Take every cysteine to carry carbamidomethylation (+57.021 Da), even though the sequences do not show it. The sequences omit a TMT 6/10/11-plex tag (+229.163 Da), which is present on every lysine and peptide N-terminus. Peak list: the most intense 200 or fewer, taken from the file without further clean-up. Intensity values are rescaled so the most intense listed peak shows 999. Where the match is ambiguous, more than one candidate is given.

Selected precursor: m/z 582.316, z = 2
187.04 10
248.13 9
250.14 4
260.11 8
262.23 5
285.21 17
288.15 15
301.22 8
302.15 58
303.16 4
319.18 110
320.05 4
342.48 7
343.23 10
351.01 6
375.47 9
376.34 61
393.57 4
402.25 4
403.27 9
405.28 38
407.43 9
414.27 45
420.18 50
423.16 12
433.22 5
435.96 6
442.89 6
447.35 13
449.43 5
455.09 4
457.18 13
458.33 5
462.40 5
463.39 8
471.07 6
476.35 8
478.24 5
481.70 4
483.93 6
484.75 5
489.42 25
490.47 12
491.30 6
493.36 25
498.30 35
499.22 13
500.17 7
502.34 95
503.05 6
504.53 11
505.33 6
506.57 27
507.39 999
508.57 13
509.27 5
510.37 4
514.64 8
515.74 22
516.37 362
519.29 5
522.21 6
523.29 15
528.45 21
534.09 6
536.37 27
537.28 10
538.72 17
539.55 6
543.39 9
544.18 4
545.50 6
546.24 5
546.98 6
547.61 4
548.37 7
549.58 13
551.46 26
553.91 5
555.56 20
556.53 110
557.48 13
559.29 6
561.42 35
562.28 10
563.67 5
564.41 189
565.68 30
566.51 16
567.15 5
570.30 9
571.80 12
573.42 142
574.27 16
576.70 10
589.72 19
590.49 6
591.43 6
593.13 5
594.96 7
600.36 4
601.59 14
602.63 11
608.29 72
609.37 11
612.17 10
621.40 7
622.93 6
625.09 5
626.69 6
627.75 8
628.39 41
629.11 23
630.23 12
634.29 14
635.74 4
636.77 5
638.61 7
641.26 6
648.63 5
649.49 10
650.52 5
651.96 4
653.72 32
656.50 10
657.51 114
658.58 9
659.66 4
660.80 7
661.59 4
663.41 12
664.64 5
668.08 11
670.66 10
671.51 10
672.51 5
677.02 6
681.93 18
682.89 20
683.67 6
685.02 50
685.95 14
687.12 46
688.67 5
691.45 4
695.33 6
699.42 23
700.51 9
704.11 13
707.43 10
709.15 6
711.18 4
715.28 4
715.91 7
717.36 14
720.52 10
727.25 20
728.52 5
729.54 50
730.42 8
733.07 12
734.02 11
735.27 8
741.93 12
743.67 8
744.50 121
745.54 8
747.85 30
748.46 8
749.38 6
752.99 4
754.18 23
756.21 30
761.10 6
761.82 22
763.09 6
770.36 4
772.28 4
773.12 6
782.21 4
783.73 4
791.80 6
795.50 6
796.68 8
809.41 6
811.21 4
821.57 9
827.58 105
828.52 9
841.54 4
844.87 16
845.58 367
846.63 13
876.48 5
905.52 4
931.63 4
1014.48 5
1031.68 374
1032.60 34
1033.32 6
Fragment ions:
y2: 319.18
y3: 420.18
y4: 507.39
y5: 608.29
b3: 556.53
b4: 657.51
b5: 744.50
b6: 845.58
b7: 1031.68
y2-NH3: 302.15
y4-H2O: 489.42
b6-H2O: 827.58
a3: 528.45
precursor-H2O²⁺: 573.42
y4 M+1: 508.57
b3 M+1: 557.48
y5 M+1: 609.37
b4 M+1: 658.58
b5 M+1: 745.54
b6-H2O M+1: 828.52
b6 M+1: 846.63
b7 M+1: 1032.60
Match: LNVTSTWN
Conf.: 0.99
Modified residues: only the fixed ones
Chemical formula: C49[13C]4H83N12[15N]O16
Explained intensity: 52%
Bond coverage: 5 of 7
Protein match: Propionyl-CoA carboxylase alpha chain, mitochondrial (Pcca, Q91ZA3)
Protein positions: 586-593
Organism: Mus musculus
Precursor neutral mass: 1162.617 Da
Order not fixed by the main ion series: L1-V3

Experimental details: Sample species: Mus musculus. Conditions of this sample: strain: RAW 264.7; material: macrophage cells; extract: streptavidin enrichment of probe-crosslinked proteins. Proteolysis: trypsin. Fragmentation used: CID. Fragments were measured at unit resolution, so match them within 0.5 m/z.